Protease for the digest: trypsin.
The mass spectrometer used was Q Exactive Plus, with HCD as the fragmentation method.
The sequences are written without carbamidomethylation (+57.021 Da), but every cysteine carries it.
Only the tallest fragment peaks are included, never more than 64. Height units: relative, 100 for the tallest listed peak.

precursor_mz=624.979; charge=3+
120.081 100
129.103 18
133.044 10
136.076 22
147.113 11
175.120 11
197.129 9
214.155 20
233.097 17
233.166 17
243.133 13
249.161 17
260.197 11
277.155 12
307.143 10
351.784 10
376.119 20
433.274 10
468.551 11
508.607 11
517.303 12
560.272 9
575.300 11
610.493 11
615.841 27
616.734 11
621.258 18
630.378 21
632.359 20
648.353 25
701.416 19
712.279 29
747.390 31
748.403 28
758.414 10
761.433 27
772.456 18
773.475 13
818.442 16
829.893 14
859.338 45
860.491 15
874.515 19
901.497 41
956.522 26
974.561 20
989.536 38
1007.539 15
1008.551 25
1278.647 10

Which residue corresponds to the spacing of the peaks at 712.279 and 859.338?
The spacing comes out at 147.059. That corresponds to phenylalanine (F), residue mass 147.068.

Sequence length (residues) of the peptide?
The peptide has 16 residues.

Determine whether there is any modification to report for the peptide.
No, none.

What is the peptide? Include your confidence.
HTPESCFIEAAIQELK (firm, 99%)

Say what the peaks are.
immonium F (120.081); b7 (859.338); y8 (901.497); b6 (712.279); y5 (630.378); y6 (701.416); y1-H2O (129.103); y7 (772.456); y4 (517.303); y2 (260.197); y1 (147.113); immonium C(cam) (133.044)

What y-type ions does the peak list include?
y1, y2, y4, y5, y6, y7 and y8.